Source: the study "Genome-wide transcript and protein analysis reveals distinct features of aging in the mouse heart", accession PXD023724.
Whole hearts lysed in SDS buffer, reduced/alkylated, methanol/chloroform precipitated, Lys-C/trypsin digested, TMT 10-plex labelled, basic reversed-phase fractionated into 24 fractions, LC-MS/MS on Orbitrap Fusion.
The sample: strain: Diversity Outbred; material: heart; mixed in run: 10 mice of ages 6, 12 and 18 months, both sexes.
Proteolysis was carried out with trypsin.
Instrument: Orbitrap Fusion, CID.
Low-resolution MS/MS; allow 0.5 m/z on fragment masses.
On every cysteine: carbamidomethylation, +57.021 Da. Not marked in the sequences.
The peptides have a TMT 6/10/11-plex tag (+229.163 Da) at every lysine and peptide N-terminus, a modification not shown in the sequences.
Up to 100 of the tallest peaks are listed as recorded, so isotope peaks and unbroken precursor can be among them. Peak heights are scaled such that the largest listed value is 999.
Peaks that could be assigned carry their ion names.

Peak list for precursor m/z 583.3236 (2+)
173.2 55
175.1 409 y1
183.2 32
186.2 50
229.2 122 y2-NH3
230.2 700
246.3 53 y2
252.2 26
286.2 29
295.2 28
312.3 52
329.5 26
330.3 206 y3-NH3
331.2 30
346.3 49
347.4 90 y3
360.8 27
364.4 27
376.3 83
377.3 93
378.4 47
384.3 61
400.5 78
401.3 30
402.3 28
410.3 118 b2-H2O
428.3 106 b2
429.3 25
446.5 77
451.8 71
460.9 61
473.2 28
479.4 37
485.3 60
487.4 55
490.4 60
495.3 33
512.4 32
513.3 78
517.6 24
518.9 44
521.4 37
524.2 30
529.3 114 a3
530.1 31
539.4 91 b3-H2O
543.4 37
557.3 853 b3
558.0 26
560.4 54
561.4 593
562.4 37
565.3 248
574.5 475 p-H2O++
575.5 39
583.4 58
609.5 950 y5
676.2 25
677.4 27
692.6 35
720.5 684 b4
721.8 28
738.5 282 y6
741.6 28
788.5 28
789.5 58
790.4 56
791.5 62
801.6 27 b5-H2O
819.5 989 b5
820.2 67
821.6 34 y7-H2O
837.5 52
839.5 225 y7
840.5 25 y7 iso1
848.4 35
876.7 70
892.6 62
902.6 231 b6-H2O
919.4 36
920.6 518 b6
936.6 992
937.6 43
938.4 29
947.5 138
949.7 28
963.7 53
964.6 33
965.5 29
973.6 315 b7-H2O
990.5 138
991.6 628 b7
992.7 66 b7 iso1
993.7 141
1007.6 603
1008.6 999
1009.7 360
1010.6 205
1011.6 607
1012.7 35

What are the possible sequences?
#1 PTEYVTAR (prob. 99%)

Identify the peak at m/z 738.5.
That peak, m/z 738.5, is y6: the last 6 residues (EYVTAR), charge 1+.